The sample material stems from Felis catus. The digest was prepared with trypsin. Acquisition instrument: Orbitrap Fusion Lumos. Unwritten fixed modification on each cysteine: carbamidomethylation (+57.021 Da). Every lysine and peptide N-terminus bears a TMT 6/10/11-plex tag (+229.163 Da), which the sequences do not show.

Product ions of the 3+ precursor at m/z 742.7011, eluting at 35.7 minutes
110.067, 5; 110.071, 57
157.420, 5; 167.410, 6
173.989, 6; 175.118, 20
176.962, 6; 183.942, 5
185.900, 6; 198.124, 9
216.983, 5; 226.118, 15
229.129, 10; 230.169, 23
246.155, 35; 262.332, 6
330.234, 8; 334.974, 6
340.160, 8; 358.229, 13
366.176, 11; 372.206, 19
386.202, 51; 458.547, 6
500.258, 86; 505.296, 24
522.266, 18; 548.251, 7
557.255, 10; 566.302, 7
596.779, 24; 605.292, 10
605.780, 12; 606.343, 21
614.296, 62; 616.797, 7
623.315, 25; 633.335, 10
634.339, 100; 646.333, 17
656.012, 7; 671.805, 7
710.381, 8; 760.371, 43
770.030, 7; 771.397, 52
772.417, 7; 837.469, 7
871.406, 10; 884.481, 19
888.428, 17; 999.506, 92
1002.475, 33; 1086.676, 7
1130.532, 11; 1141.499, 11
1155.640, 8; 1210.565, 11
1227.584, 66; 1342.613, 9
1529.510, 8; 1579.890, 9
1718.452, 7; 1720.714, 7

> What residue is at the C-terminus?
Arginine, R.

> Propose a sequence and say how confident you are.
  QFEHLDPQNQHTFEAR [high]

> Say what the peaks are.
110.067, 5 [unknown]; 110.071, 57 [immonium H]
157.420, 5 [unknown]; 167.410, 6 [unknown]
173.989, 6 [unknown]; 175.118, 20 [y1]
176.962, 6 [unknown]; 183.942, 5 [unknown]
185.900, 6 [unknown]; 198.124, 9 [internal-PQ-CO]
216.983, 5 [unknown]; 226.118, 15 [internal-PQ]
229.129, 10 [y2-NH3]; 230.169, 23 [cleaved tag]
246.155, 35 [y2]; 262.332, 6 [unknown]
330.234, 8 [a1]; 334.974, 6 [unknown]
340.160, 8 [internal-PQN]; 358.229, 13 [b1]
366.176, 11 [internal-HLD]; 372.206, 19 [unknown]
386.202, 51 [b4^2]; 458.547, 6 [unknown]
500.258, 86 [b6^2]; 505.296, 24 [b2]
522.266, 18 [y4]; 548.251, 7 [unknown]
557.255, 10 [y9-NH3^2]; 566.302, 7 [unknown]
596.779, 24 [unknown]; 605.292, 10 [y10-H2O^2]
605.780, 12 [y10-NH3^2]; 606.343, 21 [a3]
614.296, 62 [y10^2]; 616.797, 7 [unknown]
623.315, 25 [y5]; 633.335, 10 [unknown]
634.339, 100 [b3]; 646.333, 17 [unknown]
656.012, 7 [unknown]; 671.805, 7 [y11^2]
710.381, 8 [unknown]; 760.371, 43 [y6]
770.030, 7 [unknown]; 771.397, 52 [b4]
772.417, 7 [unknown]; 837.469, 7 [unknown]
871.406, 10 [y7-NH3]; 884.481, 19 [b5]
888.428, 17 [y7]; 999.506, 92 [b6]
1002.475, 33 [y8]; 1086.676, 7 [unknown]
1130.532, 11 [y9]; 1141.499, 11 [unknown]
1155.640, 8 [unknown]; 1210.565, 11 [y10-NH3]
1227.584, 66 [y10]; 1342.613, 9 [y11]
1529.510, 8 [unknown]; 1579.890, 9 [unknown]
1718.452, 7 [unknown]; 1720.714, 7 [unknown]

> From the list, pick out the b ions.
b1, b2, b3, b4, b5 and b6.

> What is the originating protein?
Nucleobindin-1 (NUCB1, A0ABI8A8I7), residues 131 to 146.

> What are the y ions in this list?
y1, y2, y4, y5, y6, y7, y8, y9, y10 and y11.

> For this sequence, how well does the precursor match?
Expected m/z 742.7012; deviation -0.1 ppm.